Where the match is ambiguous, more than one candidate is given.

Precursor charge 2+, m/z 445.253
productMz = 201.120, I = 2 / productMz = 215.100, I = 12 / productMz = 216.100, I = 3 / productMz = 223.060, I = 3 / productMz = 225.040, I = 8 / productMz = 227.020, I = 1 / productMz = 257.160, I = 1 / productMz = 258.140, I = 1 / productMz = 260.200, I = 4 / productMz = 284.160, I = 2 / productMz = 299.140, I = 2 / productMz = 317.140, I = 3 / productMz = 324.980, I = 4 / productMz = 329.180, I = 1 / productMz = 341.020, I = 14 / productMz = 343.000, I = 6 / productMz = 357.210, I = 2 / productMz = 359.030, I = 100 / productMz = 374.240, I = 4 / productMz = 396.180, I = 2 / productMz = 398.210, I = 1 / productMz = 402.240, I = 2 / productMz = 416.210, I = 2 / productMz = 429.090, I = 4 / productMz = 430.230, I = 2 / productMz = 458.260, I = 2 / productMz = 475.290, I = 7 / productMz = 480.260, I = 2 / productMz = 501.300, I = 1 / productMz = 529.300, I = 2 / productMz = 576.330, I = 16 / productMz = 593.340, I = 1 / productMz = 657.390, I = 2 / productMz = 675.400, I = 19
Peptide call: not identified
Neutral mass: 888.491 Da

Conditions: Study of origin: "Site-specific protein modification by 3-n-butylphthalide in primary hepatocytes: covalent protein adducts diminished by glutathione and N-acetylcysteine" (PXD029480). The specimen is from Rattus norvegicus. Proteins were digested with trypsin. Instrument: Q Exactive HF-X.